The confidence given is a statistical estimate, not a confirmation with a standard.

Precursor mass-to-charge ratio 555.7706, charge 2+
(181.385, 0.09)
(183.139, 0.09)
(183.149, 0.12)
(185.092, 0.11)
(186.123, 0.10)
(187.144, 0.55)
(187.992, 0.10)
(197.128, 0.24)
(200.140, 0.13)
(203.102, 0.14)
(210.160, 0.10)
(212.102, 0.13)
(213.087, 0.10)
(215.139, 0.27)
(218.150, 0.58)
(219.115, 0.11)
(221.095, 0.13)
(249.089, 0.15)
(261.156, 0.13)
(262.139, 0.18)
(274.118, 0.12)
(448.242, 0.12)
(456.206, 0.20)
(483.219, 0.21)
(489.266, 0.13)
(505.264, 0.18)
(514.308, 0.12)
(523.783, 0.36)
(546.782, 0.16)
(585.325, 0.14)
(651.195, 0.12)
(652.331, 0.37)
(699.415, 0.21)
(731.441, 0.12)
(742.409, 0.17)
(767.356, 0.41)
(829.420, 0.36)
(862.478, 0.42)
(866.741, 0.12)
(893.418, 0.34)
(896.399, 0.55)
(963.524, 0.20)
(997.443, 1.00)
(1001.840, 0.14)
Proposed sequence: ITEDFGSVDK (99%)
Modified residues: none
Chemical formula: C48H75N11O19
Calculated mass: 1109.5241 Da
Error: +2.3 ppm
Intensity explained: 39%
Bonds covered: 7 of 9
Protein: Superoxide dismutase (sodB, Q8KD44)
Residues: 102-111
Neutral mass: 1109.527 Da
Order not shown by the fragments: S7-V8, D9-K10
Matched peaks: [(187.144, "a2"), (197.128, "b2-H2O"), (215.139, "b2"), (262.139, "y2"), (448.242, "y4"), (505.264, "y5"), (652.331, "y6"), (767.356, "y7"), (896.399, "y8"), (997.443, "y9")]

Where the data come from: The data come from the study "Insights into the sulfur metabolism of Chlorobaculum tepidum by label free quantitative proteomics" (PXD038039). Organism(s): Chlorobaculum tepidum TLS. The sample: material: whole cell lysate; time: 40 hours post incubation. For digestion, trypsin was used. The fragmentation method was HCD.